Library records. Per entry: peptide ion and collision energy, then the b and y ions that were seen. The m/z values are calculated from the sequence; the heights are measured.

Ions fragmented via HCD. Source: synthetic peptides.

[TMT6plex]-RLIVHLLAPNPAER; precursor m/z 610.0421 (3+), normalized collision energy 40
175.119 410 y1
193.639 30 b1^2
250.181 20 b2^2
304.162 20 y2
306.723 40 b3^2
342.177 30 y6^2
356.258 90 b4^2
375.199 10 y3
386.271 50 b1
424.787 999 b5^2
472.251 200 y4
481.329 330 b6^2
499.355 50 b2
537.871 120 b7^2
573.390 100 b8^2
586.294 60 y5
612.439 90 b3
678.938 30 b10^2
683.347 480 y6
711.508 270 b4
754.384 300 y7
827.504 30 b13^2
848.567 150 b5
867.468 380 y8
980.552 140 y9
1074.735 20 b7
1117.611 20 y10
1145.772 20 b8

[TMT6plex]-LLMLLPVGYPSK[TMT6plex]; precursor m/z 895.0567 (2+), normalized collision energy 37
343.254 450 b1
376.276 180 y1
456.338 529 b2
463.308 40 y2
560.361 999 y3
587.379 899 b3
700.463 929 b4
723.424 140 y4
780.445 290 y5
813.547 559 b5
879.514 60 y6
910.600 10 b6
976.567 709 y7
1009.668 30 b7
1066.690 40 b8
1089.651 120 y8
1202.735 50 y9
1229.753 20 b9
1333.775 30 y10
1446.859 20 y11

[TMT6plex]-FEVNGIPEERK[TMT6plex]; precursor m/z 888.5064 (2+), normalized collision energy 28
376.276 292 y1
377.239 168 b1
506.281 303 b2
532.377 225 y2
586.335 67 y8^2
605.350 191 b3
635.869 123 y9^2
661.419 370 y3
700.391 79 y10^2
700.872 123 b10^2
719.393 146 b4
776.414 157 b5
887.515 606 y5
889.498 999 b6
1057.620 101 y7
1115.593 135 b8
1270.732 79 y9
1399.774 79 y10
1400.737 90 b10

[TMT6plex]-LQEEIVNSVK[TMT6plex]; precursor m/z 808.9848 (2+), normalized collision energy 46
343.254 679 b1
376.276 480 y1
471.313 519 b2
475.344 120 y2
562.376 150 y3
600.355 619 b3
676.419 120 y4
729.398 999 b4
775.488 80 y5
842.482 260 b5
888.572 20 y6
941.551 90 b6
1055.593 40 b7

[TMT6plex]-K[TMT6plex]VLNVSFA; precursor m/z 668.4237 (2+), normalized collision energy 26
237.123 90 y2
324.155 30 y3
457.315 260 b4^2
506.850 649 b5^2
550.366 999 b6^2
587.428 60 b1
623.900 699 b7^2
686.497 40 b2
799.581 60 b3
913.624 80 b4
1012.692 80 b5
1099.724 90 b6

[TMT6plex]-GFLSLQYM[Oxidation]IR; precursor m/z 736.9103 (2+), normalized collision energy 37
175.119 606 y1
287.192 285 b1
288.203 214 y2
434.260 357 b2
547.344 357 b3
634.376 606 b4
747.460 571 b5
875.519 999 b6
926.476 71 y7
1038.582 285 b7
1039.560 107 y8
1185.618 36 b8

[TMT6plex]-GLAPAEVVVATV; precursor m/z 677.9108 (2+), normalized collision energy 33
118.086 13 y1
219.134 177 y2
290.171 38 y3
400.276 25 b2
471.313 215 b3
639.403 89 b5
768.445 999 b6
867.514 784 b7
966.582 430 b8
1065.651 152 b9
1136.688 51 b10